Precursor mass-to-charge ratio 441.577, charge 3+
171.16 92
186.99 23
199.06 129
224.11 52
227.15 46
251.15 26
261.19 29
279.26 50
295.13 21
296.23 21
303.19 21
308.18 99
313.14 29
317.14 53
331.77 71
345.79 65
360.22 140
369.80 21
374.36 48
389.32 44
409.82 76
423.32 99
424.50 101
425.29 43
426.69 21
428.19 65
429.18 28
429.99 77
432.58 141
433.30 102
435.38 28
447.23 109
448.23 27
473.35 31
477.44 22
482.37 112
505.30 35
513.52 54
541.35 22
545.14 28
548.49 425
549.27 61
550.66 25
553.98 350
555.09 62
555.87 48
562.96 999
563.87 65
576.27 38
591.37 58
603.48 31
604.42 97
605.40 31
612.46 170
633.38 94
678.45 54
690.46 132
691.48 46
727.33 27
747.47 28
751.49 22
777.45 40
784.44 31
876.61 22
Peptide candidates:
  VVVHVGVGESGQR 99%
Chemical formula: C56H95N19O18
Calculated mass: 1321.7102 Da
Intensity explained: 54%
Cleavages seen: 9 of 12
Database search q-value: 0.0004
Observed mass: 1321.709 Da
Order taken from the database: V3-H4, V5-G6, Q12-R13
What each peak is:
303.19 → y2
360.22 → y3
447.23 → y4
576.27 → y5
633.38 → y6
317.14 → y6 2+
562.96 → y11 2+
612.46 → y12 2+
199.06 → b2
435.38 → b4
591.37 → b6
690.46 → b7
345.79 → b7 2+
747.47 → b8
374.36 → b8 2+
876.61 → b9
482.37 → b10 2+
308.18 → y6-H2O 2+
553.98 → y11-H2O 2+
171.16 → a2
448.23 → y4 isotope
691.48 → b7 isotope

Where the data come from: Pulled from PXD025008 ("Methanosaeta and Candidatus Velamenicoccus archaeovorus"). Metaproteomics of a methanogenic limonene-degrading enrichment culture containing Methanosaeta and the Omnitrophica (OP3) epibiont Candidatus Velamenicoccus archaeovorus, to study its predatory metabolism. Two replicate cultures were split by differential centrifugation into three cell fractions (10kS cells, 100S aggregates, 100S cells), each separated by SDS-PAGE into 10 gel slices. Sample conditions: run type: fraction series; organism: Methanosaeta and Candidatus Velamenicoccus archaeovorus (enrichment culture); material: cells; medium: methanogenic medium with limonene as carbon source; fraction: gel slice 10. Cleaved with trypsin. The peptide ions were fragmented by CID; the mass spectrometer was LTQ Orbitrap Velos. Fragment tolerance: 0.5 m/z.